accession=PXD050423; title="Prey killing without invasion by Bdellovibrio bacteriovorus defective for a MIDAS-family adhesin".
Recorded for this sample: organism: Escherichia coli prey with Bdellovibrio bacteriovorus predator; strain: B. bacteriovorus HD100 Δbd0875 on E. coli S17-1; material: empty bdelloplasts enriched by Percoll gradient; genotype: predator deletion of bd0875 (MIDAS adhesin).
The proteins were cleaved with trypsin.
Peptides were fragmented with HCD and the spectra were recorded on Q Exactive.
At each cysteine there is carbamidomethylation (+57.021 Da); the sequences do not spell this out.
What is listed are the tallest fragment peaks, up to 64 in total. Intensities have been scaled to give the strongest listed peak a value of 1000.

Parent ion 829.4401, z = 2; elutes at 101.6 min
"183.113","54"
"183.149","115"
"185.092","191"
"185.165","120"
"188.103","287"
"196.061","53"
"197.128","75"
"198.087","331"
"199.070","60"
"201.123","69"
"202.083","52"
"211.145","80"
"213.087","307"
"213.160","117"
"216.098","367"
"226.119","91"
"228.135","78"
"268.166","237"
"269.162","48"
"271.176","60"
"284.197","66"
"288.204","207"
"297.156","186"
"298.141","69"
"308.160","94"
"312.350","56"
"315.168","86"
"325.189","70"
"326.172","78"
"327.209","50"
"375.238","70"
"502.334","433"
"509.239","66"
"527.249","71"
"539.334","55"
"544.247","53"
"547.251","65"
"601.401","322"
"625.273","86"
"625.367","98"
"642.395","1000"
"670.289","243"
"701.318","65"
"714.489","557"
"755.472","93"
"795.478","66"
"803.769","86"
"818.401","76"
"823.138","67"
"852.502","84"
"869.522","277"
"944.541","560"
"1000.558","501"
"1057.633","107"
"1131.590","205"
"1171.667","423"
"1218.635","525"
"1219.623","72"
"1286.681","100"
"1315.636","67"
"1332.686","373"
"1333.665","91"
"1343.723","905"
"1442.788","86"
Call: NTVGDNLDDLVTILR (confidence 0.99)
Cleavages seen: 10 of 14 | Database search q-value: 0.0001
Fragment ions:
"183.113","54" (internal-TV-18)
"183.149","115" (n/a)
"185.092","191" (n/a)
"185.165","120" (internal-LV-28)
"188.103","287" (a2)
"196.061","53" (n/a)
"197.128","75" (n/a)
"198.087","331" (b2-18)
"199.070","60" (b2-17)
"201.123","69" (internal-TV)
"202.083","52" (n/a)
"211.145","80" (n/a)
"213.087","307" (n/a)
"213.160","117" (internal-LV)
"216.098","367" (b2)
"226.119","91" (n/a)
"228.135","78" (internal-NL)
"268.166","237" (n/a)
"269.162","48" (n/a)
"271.176","60" (y2-17)
"284.197","66" (n/a)
"288.204","207" (y2)
"297.156","186" (b3-18)
"298.141","69" (b3-17)
"308.160","94" (n/a)
"312.350","56" (n/a)
"315.168","86" (b3)
"325.189","70" (n/a)
"326.172","78" (n/a)
"327.209","50" (n/a)
"375.238","70" (n/a)
"502.334","433" (y4)
"509.239","66" (n/a)
"527.249","71" (n/a)
"539.334","55" (n/a)
"544.247","53" (n/a)
"547.251","65" (n/a)
"601.401","322" (y5)
"625.273","86" (n/a)
"625.367","98" (n/a)
"642.395","1000" (n/a)
"670.289","243" (n/a)
"701.318","65" (n/a)
"714.489","557" (y6)
"755.472","93" (n/a)
"795.478","66" (n/a)
"803.769","86" (n/a)
"818.401","76" (n/a)
"823.138","67" (n/a)
"852.502","84" (n/a)
"869.522","277" (n/a)
"944.541","560" (y8)
"1000.558","501" (n/a)
"1057.633","107" (y9)
"1131.590","205" (n/a)
"1171.667","423" (y10)
"1218.635","525" (n/a)
"1219.623","72" (n/a)
"1286.681","100" (y11)
"1315.636","67" (n/a)
"1332.686","373" (n/a)
"1333.665","91" (n/a)
"1343.723","905" (y12)
"1442.788","86" (y13)
Apparently also in the isolation window: DPLNSMMNIPAVLSR [z=2] - b2 213.09, b3 326.17, y3 375.24, b5 527.25, y6 642.40, y8 869.52, y9 1000.56, y11 1218.64, y12 1332.69